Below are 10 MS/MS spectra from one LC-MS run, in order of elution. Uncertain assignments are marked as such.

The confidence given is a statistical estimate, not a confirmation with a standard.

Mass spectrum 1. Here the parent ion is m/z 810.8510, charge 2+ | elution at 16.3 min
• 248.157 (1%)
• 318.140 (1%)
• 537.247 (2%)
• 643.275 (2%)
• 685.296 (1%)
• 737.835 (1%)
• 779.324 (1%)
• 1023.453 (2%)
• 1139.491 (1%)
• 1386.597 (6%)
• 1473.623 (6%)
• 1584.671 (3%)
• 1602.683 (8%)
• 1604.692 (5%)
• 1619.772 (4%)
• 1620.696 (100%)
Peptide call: FSTFDKDQDSSDTK, fairly high
Molecular formula: C68H101N17O29
Calculated mass: 1619.6951 Da
Bonds covered: 6 of 13
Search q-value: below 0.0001
Residues the ladder does not order: F4-D5, K6-D9, S10-D12, T13-K14
Peak identities: 248.157 y2+; 318.140 b3-H2O+; 537.247 y5+; 643.275 y11++; 1023.453 y9+; 1386.597 y12+; 1473.623 y13+; 1620.696 precursor+

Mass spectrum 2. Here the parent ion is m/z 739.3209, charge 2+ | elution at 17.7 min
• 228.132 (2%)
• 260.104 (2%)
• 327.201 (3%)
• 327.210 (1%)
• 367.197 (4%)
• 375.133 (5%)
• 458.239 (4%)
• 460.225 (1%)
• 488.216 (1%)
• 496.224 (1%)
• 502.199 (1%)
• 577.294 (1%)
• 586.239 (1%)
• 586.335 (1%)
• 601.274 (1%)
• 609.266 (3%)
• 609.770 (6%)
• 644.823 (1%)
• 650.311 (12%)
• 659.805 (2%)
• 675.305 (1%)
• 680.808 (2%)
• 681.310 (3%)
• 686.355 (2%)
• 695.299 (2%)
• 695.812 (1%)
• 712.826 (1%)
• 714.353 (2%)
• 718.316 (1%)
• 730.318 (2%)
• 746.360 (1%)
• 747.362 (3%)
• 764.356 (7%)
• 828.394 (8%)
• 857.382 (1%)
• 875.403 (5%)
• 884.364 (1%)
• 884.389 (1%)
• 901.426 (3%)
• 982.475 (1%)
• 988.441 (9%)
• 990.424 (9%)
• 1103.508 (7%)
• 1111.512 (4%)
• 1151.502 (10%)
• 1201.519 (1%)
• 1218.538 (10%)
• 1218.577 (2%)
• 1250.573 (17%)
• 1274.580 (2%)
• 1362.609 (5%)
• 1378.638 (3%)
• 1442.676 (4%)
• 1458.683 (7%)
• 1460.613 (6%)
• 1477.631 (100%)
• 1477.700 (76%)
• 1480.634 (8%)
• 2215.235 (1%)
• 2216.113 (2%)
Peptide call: C[Carbamidomethyl]VDIDEC[Carbamidomethyl]KGPER, high
Molecular formula: C58H96N18O23S2
Calculated mass: 1476.6337 Da
Bonds covered: 7 of 11
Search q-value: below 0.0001
Residues the ladder does not order: C1-V2, G9-R12
Peak identities: 260.104 b2+; 375.133 b3+; 458.239 y4+; 460.225 a4+; 488.216 b4+; 502.199 b8-NH3++; 586.335 y5+; 609.770 y10++; 650.311 y11-H2O++; 730.318 precursor-H2O++; 746.360 y6+; 857.382 y7-H2O+; 875.403 y7+; 990.424 y8+; 1103.508 y9+; 1201.519 y10-NH3+; 1218.538 y10+; 1477.631 precursor+
Another precursor seems to contribute: VQVYSHNPGEYGK (2+, m/z 739.35): 228.132 b2+; 327.201 b3+; 367.197 y3+; 577.294 b5+; 714.353 b6+; 764.356 y7+; 828.394 b7+; 982.475 b9+; 988.441 y9+; 1111.512 b10+; 1151.502 y10+; 1250.573 y11+; 1274.580 b11+; 1378.638 y12+

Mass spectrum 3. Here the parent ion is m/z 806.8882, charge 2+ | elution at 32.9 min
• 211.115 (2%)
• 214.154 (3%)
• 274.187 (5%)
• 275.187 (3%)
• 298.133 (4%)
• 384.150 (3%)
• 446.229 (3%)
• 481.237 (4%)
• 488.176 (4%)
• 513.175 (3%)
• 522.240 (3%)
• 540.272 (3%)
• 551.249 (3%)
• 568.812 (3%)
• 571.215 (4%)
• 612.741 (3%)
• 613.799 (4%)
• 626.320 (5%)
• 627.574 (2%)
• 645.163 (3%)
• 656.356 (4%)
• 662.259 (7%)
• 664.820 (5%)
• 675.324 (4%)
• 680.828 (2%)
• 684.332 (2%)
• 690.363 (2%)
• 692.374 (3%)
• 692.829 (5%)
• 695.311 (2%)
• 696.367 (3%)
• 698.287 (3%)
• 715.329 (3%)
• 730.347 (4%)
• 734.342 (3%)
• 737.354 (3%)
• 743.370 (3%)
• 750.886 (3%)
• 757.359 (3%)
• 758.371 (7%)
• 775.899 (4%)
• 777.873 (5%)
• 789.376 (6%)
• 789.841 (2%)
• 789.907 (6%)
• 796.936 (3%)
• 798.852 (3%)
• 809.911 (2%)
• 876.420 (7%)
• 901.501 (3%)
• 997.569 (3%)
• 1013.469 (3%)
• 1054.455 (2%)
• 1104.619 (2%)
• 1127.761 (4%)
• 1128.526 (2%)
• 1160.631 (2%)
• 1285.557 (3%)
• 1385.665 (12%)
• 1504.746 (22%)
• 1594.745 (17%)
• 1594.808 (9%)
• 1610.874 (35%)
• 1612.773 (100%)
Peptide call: EVGTVNHGEMIGDVR, fairly high
Molecular formula: C66H109N21O24S
Calculated mass: 1611.7675 Da
Bonds covered: 8 of 14
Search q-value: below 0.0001
Residues the ladder does not order: E1-V2, G3-T4, V5-N6, G8-E9, G12-D13, V14-R15
Peak identities: 274.187 y2+; 446.229 y4+; 613.799 y11++; 684.332 y13-NH3++; 690.363 y6+; 692.829 y13++; 737.354 b7+; 876.420 y8+; 1013.469 y9+; 1054.455 b10+; 1612.773 precursor+

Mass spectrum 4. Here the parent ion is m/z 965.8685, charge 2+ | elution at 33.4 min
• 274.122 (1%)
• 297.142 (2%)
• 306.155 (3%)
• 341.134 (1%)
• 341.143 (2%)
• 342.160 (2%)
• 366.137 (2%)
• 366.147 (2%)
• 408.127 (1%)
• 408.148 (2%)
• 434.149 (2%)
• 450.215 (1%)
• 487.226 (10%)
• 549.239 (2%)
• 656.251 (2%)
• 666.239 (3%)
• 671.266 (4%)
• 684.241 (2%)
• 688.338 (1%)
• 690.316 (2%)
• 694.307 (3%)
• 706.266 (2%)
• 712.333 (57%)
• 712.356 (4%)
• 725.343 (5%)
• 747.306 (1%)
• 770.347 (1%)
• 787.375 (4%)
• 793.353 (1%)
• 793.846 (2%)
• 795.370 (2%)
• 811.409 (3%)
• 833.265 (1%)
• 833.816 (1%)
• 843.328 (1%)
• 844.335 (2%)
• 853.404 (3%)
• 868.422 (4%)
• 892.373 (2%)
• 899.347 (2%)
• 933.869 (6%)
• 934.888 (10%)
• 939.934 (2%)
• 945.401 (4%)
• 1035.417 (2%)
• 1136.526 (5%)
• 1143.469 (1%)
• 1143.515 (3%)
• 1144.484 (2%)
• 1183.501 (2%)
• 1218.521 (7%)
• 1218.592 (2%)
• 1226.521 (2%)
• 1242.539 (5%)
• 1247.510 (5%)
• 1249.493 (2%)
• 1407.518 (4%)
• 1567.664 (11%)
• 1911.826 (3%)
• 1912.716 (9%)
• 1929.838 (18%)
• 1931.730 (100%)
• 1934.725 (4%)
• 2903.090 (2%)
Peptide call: YTC[Carbamidomethyl]VC[Carbamidomethyl]PDHM[Oxidation]AMGADMR, low; YTC[Carbamidomethyl]VC[Carbamidomethyl]PDHMAM[Oxidation]GADMR, very low
The site of the modification is ambiguous.
Peak identities for the leading candidate: 306.155 y2+; 549.239 y5+; 656.251 a5+; 666.239 b5-H2O+; 684.241 b5+; 833.816 y14++; 933.869 precursor-CH4SO++; 1035.417 y9+; 1247.510 y11+; 1407.518 y12+

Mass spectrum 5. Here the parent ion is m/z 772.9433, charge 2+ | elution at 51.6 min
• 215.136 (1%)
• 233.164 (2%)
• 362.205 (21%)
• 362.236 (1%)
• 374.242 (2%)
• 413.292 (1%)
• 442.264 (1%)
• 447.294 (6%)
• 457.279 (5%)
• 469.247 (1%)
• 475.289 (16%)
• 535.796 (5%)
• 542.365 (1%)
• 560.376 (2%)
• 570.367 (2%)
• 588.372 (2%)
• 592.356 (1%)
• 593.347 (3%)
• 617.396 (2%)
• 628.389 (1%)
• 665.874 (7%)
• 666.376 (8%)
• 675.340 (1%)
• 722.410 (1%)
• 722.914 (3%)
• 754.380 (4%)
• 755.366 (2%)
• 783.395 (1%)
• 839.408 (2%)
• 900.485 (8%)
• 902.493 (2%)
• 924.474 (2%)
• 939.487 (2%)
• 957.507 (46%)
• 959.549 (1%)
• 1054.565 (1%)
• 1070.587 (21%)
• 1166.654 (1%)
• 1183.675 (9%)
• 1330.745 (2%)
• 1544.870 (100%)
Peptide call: TLFLIGKPSNVAER, high
Molecular formula: C70H117N19O20
Calculated mass: 1543.8722 Da
Bonds covered: 7 of 13
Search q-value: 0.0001
Residues the ladder does not order: K7-P8, S9-R14
Peak identities: 215.136 b2+; 362.205 b3+; 374.242 LFL internal; 447.294 a4+; 457.279 b4-H2O+; 475.289 b4+; 535.796 y10++; 560.376 a5+; 570.367 b5-H2O+; 588.372 b5+; 665.874 y12++; 666.376 y12++ iso1; 675.340 y6+; 722.410 y13++; 754.380 y7-H2O+; 755.366 y7-NH3+; 900.485 y8+; 939.487 y9-H2O+; 957.507 y9+; 1070.587 y10+; 1166.654 y11-NH3+; 1183.675 y11+; 1330.745 y12+; 1544.870 precursor+

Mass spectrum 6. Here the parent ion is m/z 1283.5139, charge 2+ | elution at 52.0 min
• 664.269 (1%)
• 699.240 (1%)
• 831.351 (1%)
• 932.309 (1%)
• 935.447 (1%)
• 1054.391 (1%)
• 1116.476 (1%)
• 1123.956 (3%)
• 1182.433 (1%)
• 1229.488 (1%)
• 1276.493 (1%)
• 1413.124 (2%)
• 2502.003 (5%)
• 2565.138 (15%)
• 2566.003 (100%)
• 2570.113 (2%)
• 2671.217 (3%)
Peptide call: ASYPELTSDM[Oxidation]LC[Carbamidomethyl]AGDM[Oxidation]AGGNDAC[Carbamidomethyl]K, low
Peak identities: 664.269 y6+; 1054.391 y10+; 1182.433 y12+

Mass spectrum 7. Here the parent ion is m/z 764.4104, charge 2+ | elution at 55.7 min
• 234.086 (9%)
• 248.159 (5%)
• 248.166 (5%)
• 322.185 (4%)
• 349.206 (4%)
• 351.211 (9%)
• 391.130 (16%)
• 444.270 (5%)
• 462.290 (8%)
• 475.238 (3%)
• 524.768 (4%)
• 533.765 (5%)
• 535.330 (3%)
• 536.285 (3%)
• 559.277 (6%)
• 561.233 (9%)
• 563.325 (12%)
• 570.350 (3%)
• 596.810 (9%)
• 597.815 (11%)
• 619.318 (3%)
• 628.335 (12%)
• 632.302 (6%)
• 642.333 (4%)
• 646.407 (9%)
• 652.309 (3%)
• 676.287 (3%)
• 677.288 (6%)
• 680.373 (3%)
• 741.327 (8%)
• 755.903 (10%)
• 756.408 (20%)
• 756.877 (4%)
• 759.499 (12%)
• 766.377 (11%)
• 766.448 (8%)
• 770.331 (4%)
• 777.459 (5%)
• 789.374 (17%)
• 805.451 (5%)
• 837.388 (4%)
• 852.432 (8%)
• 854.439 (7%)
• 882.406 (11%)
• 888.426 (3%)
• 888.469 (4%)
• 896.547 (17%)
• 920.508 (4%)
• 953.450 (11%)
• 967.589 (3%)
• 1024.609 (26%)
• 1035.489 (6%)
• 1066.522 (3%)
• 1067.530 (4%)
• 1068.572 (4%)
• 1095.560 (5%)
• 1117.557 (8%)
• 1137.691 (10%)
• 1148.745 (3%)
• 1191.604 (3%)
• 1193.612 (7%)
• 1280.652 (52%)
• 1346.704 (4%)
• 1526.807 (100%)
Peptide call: C[Carbamidomethyl]TEIGAHLAILTTK, high
Molecular formula: C66H114N18O21S
Calculated mass: 1526.8127 Da
Bonds covered: 10 of 13
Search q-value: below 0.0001
Residues the ladder does not order: C1-E3, T13-K14
Peak identities: 234.086 a2+; 248.159 y2+; 322.185 AHL internal; 349.206 y3+; 391.130 b3+; 444.270 y4-H2O+; 462.290 y4+; 524.768 b10-H2O++; 533.765 b10++; 561.233 b5+; 646.407 y6+; 755.903 precursor-NH3++; 759.499 y7+; 882.406 b8+; 896.547 y8+; 953.450 b9+; 967.589 y9+; 1024.609 y10+; 1066.522 b10+; 1067.530 b10+ iso1; 1137.691 y11+; 1280.652 b12+

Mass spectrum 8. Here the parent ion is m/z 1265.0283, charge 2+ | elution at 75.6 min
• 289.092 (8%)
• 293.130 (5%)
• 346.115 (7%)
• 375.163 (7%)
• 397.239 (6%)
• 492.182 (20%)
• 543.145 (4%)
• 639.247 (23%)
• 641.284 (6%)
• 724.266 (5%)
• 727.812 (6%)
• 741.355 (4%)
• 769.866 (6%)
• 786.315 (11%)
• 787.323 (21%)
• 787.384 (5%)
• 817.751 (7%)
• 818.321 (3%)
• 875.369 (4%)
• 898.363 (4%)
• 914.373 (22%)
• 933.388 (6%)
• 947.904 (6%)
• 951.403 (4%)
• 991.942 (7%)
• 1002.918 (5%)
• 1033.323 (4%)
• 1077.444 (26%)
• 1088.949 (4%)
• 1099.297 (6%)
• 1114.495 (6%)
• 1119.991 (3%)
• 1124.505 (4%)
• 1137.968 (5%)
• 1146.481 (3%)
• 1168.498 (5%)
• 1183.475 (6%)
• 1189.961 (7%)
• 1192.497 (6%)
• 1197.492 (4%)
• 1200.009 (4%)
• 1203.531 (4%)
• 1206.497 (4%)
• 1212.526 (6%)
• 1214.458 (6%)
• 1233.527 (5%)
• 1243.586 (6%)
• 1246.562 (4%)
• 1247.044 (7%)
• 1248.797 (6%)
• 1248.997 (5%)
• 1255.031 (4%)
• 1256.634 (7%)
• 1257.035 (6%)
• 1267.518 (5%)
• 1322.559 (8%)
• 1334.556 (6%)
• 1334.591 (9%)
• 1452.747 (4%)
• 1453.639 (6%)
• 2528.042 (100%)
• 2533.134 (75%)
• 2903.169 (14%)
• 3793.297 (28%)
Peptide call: ITC[Carbamidomethyl]LGM[Oxidation]EEM[Oxidation]VQQYQFFGC[Carbamidomethyl]QQ, fairly high
Molecular formula: C107H161N27O36S4
Calculated mass: 2528.0480 Da
Bonds covered: 6 of 19
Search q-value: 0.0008
Residues the ladder does not order: I1-C3, L4-Q12, G17-Q20
Peak identities: 375.163 b3+; 492.182 y4+; 639.247 y5+; 786.315 y6+; 914.373 y7+; 1077.444 y8+

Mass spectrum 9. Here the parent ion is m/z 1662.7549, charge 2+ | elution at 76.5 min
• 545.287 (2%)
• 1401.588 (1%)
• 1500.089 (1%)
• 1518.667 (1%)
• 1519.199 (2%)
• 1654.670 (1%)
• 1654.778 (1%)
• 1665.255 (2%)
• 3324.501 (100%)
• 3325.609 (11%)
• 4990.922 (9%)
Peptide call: STGLQSVEC[Carbamidomethyl]EFYPPSNTTALGPGEQEPIC[Carbamidomethyl]R, low
Peak identities: 545.287 y4+; 1401.588 b12+; 3324.501 precursor+

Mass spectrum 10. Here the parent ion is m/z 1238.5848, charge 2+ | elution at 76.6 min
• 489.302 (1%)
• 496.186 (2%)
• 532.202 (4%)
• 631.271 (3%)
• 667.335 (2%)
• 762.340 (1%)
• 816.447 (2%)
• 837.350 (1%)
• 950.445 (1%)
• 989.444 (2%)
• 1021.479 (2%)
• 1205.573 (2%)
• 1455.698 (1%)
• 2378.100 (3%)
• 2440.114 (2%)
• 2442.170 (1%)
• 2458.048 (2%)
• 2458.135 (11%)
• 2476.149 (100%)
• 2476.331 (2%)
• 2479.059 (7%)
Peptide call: FC[Carbamidomethyl]TSIGGNLASLQTTEEYESIR, low
Peak identities: 496.186 b4+; 667.335 y5+; 837.350 b8+; 950.445 b9+; 1021.479 b10+; 1455.698 y12+

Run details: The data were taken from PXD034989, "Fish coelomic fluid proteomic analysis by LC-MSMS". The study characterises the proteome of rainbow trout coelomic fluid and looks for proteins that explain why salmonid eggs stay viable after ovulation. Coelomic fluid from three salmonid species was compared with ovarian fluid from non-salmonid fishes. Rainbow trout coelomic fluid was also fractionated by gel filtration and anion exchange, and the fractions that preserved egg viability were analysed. Protease used: trypsin. Analysis was carried out on timsTOF Pro.